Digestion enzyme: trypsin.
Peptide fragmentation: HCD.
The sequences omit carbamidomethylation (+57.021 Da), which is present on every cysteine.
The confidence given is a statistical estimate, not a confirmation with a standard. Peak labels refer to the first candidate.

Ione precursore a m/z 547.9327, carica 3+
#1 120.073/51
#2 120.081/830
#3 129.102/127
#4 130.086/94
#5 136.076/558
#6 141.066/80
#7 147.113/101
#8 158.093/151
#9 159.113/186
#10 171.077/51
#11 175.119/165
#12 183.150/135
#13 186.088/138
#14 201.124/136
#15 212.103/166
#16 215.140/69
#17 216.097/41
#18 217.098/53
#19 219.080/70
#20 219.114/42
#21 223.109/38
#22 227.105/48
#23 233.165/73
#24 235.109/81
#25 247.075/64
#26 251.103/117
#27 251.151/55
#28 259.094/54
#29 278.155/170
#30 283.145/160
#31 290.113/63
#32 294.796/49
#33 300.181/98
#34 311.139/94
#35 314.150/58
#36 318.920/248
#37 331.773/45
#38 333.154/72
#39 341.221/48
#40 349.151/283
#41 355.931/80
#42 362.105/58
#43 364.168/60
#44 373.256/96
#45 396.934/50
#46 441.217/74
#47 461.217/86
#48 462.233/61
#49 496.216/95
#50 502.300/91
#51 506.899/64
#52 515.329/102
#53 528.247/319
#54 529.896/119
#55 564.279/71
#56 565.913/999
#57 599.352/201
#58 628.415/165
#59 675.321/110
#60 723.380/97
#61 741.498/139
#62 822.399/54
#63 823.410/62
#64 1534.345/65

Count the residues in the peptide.
Residues: 13.

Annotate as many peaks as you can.
immonium F: 120.081
immonium Y: 136.076
y4: 528.247
b3: 349.151
y2: 278.155
a2: 158.093
b2: 186.088
y1-18: 129.102
y5: 675.321
y1: 147.113
b4: 496.216
y1-17: 130.086
y3: 441.217
y6: 822.399

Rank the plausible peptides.
NAYFLPNFFSYMK
Est. probability: 0.99

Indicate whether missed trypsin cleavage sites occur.
Missed cleavages: none.

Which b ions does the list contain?
b2, b3 and b4.

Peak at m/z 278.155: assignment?
m/z: 278.155 | Ion: y2 | Description: the last 2 residues (MK), charge 1+

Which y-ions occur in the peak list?
y1, y2, y3, y4, y5 and y6.